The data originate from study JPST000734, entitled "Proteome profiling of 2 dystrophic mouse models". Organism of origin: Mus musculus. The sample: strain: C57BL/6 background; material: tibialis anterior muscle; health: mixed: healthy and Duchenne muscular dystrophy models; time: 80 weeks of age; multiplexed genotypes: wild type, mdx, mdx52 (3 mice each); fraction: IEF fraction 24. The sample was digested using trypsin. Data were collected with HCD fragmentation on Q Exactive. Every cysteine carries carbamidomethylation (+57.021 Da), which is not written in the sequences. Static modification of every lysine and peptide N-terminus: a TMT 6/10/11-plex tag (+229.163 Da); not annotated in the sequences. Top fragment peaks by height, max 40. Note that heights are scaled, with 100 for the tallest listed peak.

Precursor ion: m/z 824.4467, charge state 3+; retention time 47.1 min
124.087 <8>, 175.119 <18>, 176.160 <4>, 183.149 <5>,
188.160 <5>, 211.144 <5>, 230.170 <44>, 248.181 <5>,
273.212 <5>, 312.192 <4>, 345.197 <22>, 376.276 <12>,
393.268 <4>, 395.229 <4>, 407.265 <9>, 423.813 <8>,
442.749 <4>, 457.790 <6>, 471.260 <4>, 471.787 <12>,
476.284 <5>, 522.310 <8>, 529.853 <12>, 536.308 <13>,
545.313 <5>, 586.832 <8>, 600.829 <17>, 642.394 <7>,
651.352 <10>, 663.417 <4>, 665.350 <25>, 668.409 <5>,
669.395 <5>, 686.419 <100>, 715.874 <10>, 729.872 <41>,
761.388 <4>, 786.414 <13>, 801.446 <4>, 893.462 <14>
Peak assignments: 175.12 (y1); 183.15 (internal PL-CO); 211.14 (internal PL); 230.17 (cleaved tag); 312.19 (internal PLT); 407.27 (b3²⁺); 471.79 (b4²⁺); 476.28 (y4); 536.31 (b5²⁺); 600.83 (b6²⁺); 665.35 (b7²⁺); 668.41 (y6-H2O); 669.40 (y6-NH3); 686.42 (y6); 729.87 (b8²⁺); 786.41 (b9²⁺); 801.45 (y7); 893.46 (b11²⁺)
Top hit: PKEEEEEELVDPLTTVR
Chance of being right: 99%
Modifications: only the fixed ones
Theoretical neutral mass: 2470.3208 Da
Mass error: -1.0 ppm
Share of listed intensity explained: 68%
Protein: Cytochrome b-c1 complex subunit 6, mitochondrial (Uqcrh, P99028)
Taxon: Mus musculus
Neutral mass: 2470.318 Da